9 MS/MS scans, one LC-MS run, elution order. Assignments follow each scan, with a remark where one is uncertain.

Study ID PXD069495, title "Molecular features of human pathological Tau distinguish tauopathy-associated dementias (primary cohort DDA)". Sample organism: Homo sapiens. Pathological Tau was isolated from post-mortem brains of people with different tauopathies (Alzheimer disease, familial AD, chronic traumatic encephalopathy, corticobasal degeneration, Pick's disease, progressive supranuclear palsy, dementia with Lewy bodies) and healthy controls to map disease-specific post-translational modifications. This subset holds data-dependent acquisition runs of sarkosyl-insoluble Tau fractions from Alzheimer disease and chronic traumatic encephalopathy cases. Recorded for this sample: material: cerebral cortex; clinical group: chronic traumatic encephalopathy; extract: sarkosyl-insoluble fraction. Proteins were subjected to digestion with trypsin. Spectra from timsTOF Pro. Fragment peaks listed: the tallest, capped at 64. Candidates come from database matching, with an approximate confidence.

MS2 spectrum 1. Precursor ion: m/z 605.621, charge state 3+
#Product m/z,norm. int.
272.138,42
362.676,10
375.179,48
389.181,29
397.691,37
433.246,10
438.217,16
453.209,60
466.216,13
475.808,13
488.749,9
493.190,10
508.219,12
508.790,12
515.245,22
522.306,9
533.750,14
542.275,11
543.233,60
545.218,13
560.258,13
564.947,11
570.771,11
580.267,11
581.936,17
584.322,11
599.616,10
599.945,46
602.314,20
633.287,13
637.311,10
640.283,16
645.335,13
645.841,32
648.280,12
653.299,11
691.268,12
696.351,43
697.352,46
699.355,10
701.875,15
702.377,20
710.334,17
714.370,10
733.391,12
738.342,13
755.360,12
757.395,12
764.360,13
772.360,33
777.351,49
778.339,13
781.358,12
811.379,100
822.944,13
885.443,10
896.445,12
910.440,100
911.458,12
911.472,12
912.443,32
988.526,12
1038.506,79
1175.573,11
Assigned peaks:
y4+ 522.306
y5+ 696.351
y6+ 811.379
y7+ 910.440
y8+ 1038.506
y9+ 1175.573
y12++ 772.360
b2+ 272.138
b4+ 543.233
b5+ 640.283
b6+ 777.351
b6++ 389.181
b7++ 453.209
b9++ 560.258
a4+ 515.245
precursor-H2O+++ 599.616
precursor-NH3+++ 599.945
Sequences that fit:
  RDPC[+71.0371]PHQVDC[+71.0371]FLSR (high, 99%)
Bonds covered: 8 of 13
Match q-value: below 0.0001
Observed mass: 1813.841 Da

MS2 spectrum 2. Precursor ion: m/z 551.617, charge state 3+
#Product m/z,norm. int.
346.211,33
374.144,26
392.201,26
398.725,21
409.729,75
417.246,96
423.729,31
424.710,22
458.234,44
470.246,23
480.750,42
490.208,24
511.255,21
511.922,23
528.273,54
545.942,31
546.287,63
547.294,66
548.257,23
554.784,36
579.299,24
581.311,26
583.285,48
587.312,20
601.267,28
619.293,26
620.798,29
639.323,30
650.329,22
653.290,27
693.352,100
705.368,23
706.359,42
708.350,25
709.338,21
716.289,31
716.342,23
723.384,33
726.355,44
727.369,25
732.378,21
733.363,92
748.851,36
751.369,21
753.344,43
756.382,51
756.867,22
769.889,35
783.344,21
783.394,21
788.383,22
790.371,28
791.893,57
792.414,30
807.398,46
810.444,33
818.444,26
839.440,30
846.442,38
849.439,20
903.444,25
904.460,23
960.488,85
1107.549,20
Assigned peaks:
y3+ 346.211
y4+ 417.246
y5+ 546.287
y6+ 693.352
y7+ 807.398
y12++ 705.368
b6+ 650.329
b7+ 733.363
b8+ 846.442
b8++ 423.729
b9+ 960.488
b9++ 480.750
b10+ 1107.549
y5-H2O+ 528.273
y7-NH3+ 790.371
y8-NH3+ 903.444
b7-NH3+ 716.342
precursor-NH3+++ 545.942
Sequences that fit:
  AATSRYT[-18.0106]LNFEAAQK (medium, 75%)
  AATS[-18.0106]RYTLNFEAAQK (very low, 10%)
  another sequence or form (very low, 15%)
Same sequence; the site is what is uncertain.
Observed mass: 1651.829 Da

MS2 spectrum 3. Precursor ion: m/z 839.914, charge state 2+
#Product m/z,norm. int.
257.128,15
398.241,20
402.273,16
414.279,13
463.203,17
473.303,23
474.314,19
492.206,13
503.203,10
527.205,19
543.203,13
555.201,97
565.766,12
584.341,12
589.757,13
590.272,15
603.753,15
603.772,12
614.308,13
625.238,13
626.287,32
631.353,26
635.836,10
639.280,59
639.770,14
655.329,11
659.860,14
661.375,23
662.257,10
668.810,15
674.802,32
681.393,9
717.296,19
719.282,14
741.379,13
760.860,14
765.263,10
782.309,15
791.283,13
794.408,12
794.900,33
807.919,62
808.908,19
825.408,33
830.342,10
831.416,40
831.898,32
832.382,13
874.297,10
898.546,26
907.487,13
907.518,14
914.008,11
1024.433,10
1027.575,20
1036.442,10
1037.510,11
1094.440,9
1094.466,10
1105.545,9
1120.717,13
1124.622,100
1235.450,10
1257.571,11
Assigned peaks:
y4+ 402.273
y5+ 473.303
y10+ 898.546
y11+ 1027.575
y12+ 1124.622
y13++ 631.353
y14++ 659.860
b5+ 555.201
b12++ 603.772
b13++ 639.280
b14++ 674.802
a5+ 527.205
precursor-NH3++ 831.416
Sequences that fit:
  [+27.9949]-SNMGHPEPASGLAALAK (medium, 75%)
  S[+27.9949]NMGHPEPASGLAALAK (very low, 10%)
  another sequence or form (very low, 15%)
Same sequence; the site is what is uncertain.
Observed mass: 1677.813 Da

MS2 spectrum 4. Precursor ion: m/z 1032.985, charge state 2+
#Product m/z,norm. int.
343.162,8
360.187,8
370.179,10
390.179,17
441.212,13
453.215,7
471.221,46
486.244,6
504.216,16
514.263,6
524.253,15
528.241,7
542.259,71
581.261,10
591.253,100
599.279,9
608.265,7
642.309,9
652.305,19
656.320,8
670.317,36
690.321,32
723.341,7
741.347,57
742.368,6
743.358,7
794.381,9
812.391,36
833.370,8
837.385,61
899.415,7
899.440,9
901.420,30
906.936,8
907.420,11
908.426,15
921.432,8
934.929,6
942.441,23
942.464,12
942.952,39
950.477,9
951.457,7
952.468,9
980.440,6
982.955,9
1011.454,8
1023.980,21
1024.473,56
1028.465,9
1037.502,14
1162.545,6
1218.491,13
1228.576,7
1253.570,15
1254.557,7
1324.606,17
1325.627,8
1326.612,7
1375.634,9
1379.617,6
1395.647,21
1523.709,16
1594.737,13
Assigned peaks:
y3+ 390.179
y4+ 504.216
y5+ 591.253
y6+ 690.321
y7+ 837.385
y8+ 950.477
y9+ 1037.502
y11+ 1253.570
y12+ 1324.606
y13+ 1395.647
y15+ 1523.709
y16+ 1594.737
b4+ 343.162
b5+ 471.221
b6+ 542.259
b7+ 599.279
b8+ 670.317
b9+ 741.347
b10+ 812.391
b11+ 899.415
b12+ 1028.465
b14+ 1228.576
b15+ 1375.634
b19++ 906.936
b20++ 942.441
b5-H2O+ 453.215
b6-H2O+ 524.253
b7-H2O+ 581.261
b8-H2O+ 652.305
b9-H2O+ 723.341
b10-H2O+ 794.381
b12-NH3+ 1011.454
a6+ 514.263
precursor-H2O++ 1023.980
precursor-NH3++ 1024.473
Sequences that fit:
  TPSGQAGAAASESLFVSNHAY (high, 99%)
Bonds covered: 17 of 20
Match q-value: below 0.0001
Observed mass: 2063.955 Da

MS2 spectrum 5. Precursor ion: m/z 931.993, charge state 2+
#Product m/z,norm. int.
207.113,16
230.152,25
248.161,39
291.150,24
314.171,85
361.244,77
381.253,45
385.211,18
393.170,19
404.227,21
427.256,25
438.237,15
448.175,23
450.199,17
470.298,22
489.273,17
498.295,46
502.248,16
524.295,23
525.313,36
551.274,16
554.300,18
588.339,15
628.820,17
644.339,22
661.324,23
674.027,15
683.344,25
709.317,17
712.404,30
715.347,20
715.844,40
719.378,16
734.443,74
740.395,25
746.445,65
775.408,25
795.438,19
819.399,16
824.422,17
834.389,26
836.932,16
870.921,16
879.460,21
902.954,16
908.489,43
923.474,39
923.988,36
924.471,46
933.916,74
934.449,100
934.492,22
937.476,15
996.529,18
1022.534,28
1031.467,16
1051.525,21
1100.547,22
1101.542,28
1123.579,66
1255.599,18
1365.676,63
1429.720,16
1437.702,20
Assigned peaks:
y2+ 248.161
y3+ 361.244
y6+ 734.443
y7+ 908.489
y8+ 1022.534
y9+ 1123.579
y11+ 1365.676
y11++ 683.344
y13++ 775.408
b3+ 314.171
b4+ 427.256
b5+ 498.295
b7+ 740.395
y2-H2O+ 230.152
b8-NH3+ 824.422
b9-H2O+ 937.476
a5+ 470.298
precursor-NH3++ 923.474
internal PLYIT 588.339
Sequences that fit:
  [+27.9949]-AITIANQTNC[+71.0371]PLYITK (medium, 80%)
  another sequence or form (very low, 20%)
Observed mass: 1861.971 Da

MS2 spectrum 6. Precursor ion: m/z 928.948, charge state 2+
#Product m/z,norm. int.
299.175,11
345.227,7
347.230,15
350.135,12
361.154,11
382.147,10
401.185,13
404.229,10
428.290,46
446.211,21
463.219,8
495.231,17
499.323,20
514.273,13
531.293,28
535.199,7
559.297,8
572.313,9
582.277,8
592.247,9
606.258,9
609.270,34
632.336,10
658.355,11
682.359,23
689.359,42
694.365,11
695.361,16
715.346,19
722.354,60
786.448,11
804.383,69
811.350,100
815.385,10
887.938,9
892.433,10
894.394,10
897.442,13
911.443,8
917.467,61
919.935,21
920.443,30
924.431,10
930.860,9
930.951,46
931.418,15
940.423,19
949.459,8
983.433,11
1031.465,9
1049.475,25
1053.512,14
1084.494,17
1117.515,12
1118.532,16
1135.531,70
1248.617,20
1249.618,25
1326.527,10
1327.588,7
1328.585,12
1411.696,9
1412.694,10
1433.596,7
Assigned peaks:
y3+ 345.227
y5+ 531.293
y6+ 632.336
y7+ 689.359
y8+ 804.383
y9+ 917.467
y10+ 1135.531
y11+ 1248.617
y12+ 1411.696
y14++ 815.385
b3+ 299.175
b4+ 446.211
b5+ 609.270
b6+ 722.354
b7+ 940.423
b8+ 1053.512
y10-H2O+ 1117.515
y10-NH3+ 1118.532
b5-NH3+ 592.247
b6-CH4SO+ 658.355
precursor-H2O++ 919.935
precursor-NH3++ 920.443
internal AM[+15.9949]Y 382.147
internal AM[+15.9949]YI 495.231
y11+ iso1 1249.618
y12+ iso1 1412.694
Sequences that fit:
  VQAM[+15.9949]YIW[+31.9898]IDGTGEGLR (fairly high, 90%)
Bonds covered: 11 of 15
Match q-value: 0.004
Observed mass: 1855.881 Da

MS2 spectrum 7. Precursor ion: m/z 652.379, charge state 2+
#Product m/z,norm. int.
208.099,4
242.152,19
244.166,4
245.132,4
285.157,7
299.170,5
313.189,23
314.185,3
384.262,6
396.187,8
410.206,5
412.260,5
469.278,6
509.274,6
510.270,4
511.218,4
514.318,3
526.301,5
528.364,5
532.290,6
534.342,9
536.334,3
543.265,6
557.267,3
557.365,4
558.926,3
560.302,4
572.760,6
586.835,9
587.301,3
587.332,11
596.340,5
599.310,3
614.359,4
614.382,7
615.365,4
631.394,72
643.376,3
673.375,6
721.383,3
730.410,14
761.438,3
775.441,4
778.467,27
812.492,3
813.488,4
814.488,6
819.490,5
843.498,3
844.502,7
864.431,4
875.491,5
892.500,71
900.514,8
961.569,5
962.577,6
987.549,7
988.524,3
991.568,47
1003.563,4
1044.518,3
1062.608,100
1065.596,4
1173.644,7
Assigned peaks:
y4+ 534.342
y5+ 631.394
y6+ 778.467
y7+ 892.500
y8+ 991.568
y9+ 1062.608
b2+ 242.152
b3+ 313.189
b4+ 412.260
b5+ 526.301
b6+ 673.375
y5-NH3+ 614.359
y6-NH3+ 761.438
y7-NH3+ 875.491
y10-NH3+ 1173.644
y10-NH3++ 587.332
b5-NH3+ 509.274
a4+ 384.262
precursor-H2O++ 643.376
internal FP 245.132
internal AVN 285.157
Sequences that fit:
  LQAVNFPFLVR (high, 99%)
Bonds covered: 6 of 10
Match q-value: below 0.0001
Observed mass: 1302.743 Da

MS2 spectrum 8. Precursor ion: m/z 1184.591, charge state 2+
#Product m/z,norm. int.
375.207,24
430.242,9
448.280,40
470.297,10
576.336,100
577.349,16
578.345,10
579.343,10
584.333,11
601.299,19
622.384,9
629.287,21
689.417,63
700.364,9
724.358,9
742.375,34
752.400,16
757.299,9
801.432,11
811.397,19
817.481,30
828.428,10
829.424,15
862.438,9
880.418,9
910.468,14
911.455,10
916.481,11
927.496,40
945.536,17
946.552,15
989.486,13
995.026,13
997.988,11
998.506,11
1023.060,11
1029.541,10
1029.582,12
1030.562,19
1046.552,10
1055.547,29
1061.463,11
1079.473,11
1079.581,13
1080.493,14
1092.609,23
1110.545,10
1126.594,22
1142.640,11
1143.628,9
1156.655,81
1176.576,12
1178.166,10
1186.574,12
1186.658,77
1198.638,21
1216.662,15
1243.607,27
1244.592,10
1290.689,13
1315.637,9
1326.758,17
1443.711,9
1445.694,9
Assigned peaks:
y7+ 801.432
y8+ 916.481
y9+ 1029.541
y10+ 1142.640
b6+ 629.287
b7+ 742.375
b10+ 1079.473
b7-H2O+ 724.358
b10-H2O+ 1061.463
Sequences that fit:
  NLSNAEIC[+47.9847]SVFLLDQNELVAK (low, 40%)
  another sequence or form (low, 60%)
Observed mass: 2367.167 Da

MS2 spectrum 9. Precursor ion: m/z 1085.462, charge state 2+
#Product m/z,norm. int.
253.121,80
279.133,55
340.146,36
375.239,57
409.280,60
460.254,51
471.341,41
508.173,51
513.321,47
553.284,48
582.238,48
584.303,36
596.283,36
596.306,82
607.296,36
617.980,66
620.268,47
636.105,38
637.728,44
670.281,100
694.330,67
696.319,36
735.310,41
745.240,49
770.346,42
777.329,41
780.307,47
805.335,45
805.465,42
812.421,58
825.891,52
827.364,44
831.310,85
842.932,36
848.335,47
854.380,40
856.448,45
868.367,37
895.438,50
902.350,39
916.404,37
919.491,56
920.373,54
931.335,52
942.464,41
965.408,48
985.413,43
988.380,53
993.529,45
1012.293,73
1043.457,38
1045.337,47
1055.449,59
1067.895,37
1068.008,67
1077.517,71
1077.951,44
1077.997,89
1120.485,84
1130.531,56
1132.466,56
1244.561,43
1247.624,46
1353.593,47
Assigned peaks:
y2+ 253.121
y3+ 340.146
y6+ 670.281
y10+ 1120.485
b5+ 620.268
b7+ 848.335
b7-NH3+ 831.310
b8-NH3+ 902.350
Sequences that fit:
  EDDFLNNAMSSLYSGWSSF (medium, 70%)
  another sequence or form (very low, 30%)
Observed mass: 2168.909 Da